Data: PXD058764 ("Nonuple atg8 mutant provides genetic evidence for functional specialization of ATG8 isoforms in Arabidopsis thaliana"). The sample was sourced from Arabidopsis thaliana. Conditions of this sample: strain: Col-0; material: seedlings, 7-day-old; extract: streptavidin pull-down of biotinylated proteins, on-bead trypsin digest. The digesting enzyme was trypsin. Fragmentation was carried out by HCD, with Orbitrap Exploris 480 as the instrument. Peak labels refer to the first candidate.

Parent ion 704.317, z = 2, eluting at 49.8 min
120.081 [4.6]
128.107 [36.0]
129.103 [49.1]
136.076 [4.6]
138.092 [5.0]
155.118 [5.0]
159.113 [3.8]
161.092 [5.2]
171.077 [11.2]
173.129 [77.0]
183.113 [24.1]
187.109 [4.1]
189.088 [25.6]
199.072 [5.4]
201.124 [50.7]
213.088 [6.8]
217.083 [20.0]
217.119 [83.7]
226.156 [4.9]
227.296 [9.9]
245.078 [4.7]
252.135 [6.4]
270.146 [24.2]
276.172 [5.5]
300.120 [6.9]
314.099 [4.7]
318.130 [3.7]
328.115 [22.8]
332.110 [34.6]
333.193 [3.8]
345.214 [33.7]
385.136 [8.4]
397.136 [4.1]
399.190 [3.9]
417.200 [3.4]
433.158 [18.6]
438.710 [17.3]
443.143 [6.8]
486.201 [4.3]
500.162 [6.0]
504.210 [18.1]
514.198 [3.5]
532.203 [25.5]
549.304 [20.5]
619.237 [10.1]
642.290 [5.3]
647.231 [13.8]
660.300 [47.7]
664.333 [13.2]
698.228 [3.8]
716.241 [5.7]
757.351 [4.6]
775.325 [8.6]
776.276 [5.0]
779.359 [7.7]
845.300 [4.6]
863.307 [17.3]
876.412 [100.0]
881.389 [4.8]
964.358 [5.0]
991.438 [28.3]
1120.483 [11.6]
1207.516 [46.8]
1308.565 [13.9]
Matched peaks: 120.081 [imm(F)]; 161.092 [int TS-CO]; 171.077 [int TS-H2O]; 173.129 [a2]; 183.113 [b2-H2O]; 189.088 [int TS]; 199.072 [int SE-H2O]; 201.124 [b2]; 213.088 [int DP]; 217.083 [int SE]; 217.119 [y2]; 226.156 [int KP]; 245.078 [int ED]; 270.146 [b3-H2O]; 276.172 [int FK]; 300.120 [int TSE-H2O]; 314.099 [int SED-H2O]; 318.130 [int TSE]; 328.115 [int DPD]; 332.110 [int SED]; 333.193 [int GFK]; 345.214 [y3]; 385.136 [int PDDG]; 399.190 [b4-H2O]; 417.200 [b4]; 433.158 [int TSED]; 438.710 [y8++]; 443.143 [int DPDD]; 532.203 [int PDDGF]; 549.304 [y5]; 660.300 [int PDDGFK]; 664.333 [y6]; 779.359 [y7]; 876.412 [y8]; 991.438 [y9]; 1120.483 [y10]; 1207.516 [y11]; 1308.565 [y12]
Top hit: VTSEDPDDGFKPT (99%)
Modifications: none
Theoretical neutral mass: 1406.6202 Da
Share of listed intensity explained: 77%
Bond coverage: 10 of 12
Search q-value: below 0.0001